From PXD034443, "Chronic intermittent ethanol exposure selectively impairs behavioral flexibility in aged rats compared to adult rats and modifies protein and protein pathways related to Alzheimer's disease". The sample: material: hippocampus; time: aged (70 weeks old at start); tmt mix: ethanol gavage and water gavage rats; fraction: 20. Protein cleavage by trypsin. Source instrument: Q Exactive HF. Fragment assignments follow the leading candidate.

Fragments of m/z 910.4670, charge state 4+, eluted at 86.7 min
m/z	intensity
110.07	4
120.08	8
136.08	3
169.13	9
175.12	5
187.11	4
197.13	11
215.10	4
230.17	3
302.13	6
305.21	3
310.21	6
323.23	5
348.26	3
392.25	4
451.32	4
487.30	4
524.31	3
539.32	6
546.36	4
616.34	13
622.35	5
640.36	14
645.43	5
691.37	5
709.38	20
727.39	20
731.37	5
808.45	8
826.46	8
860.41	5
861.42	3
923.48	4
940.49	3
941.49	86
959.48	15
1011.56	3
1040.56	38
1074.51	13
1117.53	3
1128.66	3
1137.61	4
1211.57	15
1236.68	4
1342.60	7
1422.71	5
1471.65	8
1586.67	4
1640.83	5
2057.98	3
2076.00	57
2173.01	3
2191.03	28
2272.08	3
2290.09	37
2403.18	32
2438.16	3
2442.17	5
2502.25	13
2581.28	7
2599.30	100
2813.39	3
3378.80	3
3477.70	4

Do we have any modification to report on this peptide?
Yes. Modification entry: a TMTpro tag on the N-terminus, deamidation on N12 and a TMTpro tag on K14.

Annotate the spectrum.
175.12 (y1), 487.30 (y4), 616.34 (y5), 731.37 (y6), 860.41 (y7), 959.48 (y8), 1074.51 (y9), 1211.57 (y10), 1342.60 (y11), 1471.65 (y12), 1586.67 (y13), 2076.00 (y15), 2191.03 (y16), 2290.09 (y17), 2403.18 (y18), 2502.25 (y19), 2599.30 (y20), 2813.39 (y22), 392.25 (b1), 539.32 (b2), 640.36 (b3), 727.39 (b4), 826.46 (b5), 941.49 (b6), 1040.56 (b7), 1137.61 (b8), 1236.68 (b9), 2057.98 (y15-H2O), 2173.01 (y16-H2O), 2272.08 (y17-H2O), 2581.28 (y20-H2O), 622.35 (b3-H2O), 709.38 (b4-H2O), 808.45 (b5-H2O), 923.48 (b6-H2O), 169.13 (int(VP-CO)), 187.11 (int(SV)), 197.13 (int(VP)), 215.10 (int(VD)), 302.13 (int(SVD)), 310.21 (int(PVI)), 524.31 (int(PVIVN[+0.9840])), 110.07 (Imm-H), 120.08 (Imm-F), 305.21 (cleaved tag)

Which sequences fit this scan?
[+304.2071]-SFTSVDVPVIVN[+0.9840]GK[+304.2071]DEMHDVEDELAQR
ID confidence: high, 99%
Other contenders: -